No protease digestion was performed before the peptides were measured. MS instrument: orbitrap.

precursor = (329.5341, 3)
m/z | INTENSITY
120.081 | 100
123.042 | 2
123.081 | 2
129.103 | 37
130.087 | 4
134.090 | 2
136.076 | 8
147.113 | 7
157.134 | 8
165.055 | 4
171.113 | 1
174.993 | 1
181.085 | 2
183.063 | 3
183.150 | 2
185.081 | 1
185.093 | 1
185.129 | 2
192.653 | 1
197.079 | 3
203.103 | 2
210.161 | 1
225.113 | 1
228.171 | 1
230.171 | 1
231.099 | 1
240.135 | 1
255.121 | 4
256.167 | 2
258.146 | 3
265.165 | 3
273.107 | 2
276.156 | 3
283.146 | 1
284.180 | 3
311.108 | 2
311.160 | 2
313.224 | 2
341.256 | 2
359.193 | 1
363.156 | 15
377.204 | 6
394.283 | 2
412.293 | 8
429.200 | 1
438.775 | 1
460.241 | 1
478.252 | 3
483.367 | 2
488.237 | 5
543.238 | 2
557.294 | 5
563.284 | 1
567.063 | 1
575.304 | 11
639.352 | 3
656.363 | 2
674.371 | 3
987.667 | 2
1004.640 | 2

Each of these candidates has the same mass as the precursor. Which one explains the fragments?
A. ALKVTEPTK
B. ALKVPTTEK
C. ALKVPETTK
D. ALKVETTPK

B fits best. A count of matched b and y ions gives 6 for A, 9 for B, 7 for C and 6 for D.

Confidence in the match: very high, 99%
Assignments: y1-H2O (129.103), y1-NH3 (130.087), y1 (147.113), a2 (157.134), b2 (185.129), y2-H2O (258.146), y2 (276.156), b3 (313.224), int. LKV (341.256), y3-H2O (359.193), y3 (377.204), b4-H2O (394.283), b4 (412.293), int. PTTE (429.200), y4-H2O (460.241), y4 (478.252), y5-H2O (557.294), y5 (575.304), y6-H2O (656.363), y6 (674.371)